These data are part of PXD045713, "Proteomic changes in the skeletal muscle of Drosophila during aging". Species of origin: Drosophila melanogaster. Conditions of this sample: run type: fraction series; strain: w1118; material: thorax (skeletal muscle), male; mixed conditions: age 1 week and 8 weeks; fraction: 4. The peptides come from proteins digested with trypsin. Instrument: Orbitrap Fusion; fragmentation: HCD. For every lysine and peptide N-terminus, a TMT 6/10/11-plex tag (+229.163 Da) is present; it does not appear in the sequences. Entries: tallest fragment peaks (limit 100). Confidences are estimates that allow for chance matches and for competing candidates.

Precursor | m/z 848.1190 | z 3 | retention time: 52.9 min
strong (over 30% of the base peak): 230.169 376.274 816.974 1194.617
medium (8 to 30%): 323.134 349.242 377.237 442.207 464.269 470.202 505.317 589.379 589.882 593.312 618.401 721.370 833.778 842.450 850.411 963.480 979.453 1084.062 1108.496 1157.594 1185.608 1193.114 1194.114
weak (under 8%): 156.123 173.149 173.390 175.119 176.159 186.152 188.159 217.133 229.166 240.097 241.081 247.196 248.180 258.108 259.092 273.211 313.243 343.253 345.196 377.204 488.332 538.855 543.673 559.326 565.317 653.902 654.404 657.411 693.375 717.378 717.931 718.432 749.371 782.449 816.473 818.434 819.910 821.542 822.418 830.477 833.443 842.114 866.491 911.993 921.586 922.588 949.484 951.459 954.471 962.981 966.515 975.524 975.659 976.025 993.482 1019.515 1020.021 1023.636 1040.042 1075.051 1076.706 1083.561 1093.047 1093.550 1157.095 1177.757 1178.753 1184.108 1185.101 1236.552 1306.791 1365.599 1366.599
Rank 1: FSEQEEEQETTKLEK, very strong
PTMs: only the fixed ones | Chemical formula: C102[13C]12H183N22[15N]3O39 | Calculated mass: 2541.3419 Da | Error: -2.6 ppm | Bond coverage: 14 of 14 | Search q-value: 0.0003 | Residues whose order the peaks leave open: none
Labelled peaks: y(1) at 376.27 | y(2) at 505.32 | y(3) at 618.40 | y(4) at 975.66 | y(4)^2 at 488.33 | y(5) at 1076.71 | y(5)^2 at 538.86 | y(6) at 1177.76 | y(6)^2 at 589.38 | y(7) at 1306.79 | y(7)^2 at 653.90 | y(8)^2 at 717.93 | y(9)^2 at 782.45 | y(12)^2 at 975.52 | y(13)^2 at 1040.04 | y(14)^2 at 1083.56 | b(1) at 377.24 | b(2) at 464.27 | b(3) at 593.31 | b(4) at 721.37 | b(5) at 850.41 | b(6) at 979.45 | b(7) at 1108.50 | b(8) at 1236.55 | b(9) at 1365.60 | b(12)^2 at 962.98 | b(13)^2 at 1019.52 | y(12)-H2O^2 at 966.52 | b(12)-NH3^2 at 954.47 | a(1) at 349.24 | a(3) at 565.32 | a(4) at 693.38 | a(5) at 822.42 | a(6) at 951.46 | precursor-H2O^3 at 842.11 | precursor-NH3^3 at 842.45 | tag ion at 230.17 | y(6)^2 M+1 at 589.88 | y(7)^2 M+1 at 654.40 | y(8)^2 M+1 at 718.43 | b(12)^2 M+1 at 963.48 | y(12)^2 M+1 at 976.03 | b(13)^2 M+1 at 1020.02 | y(14)^2 M+1 at 1084.06 | y(6) M+1 at 1178.75 | b(9) M+1 at 1366.60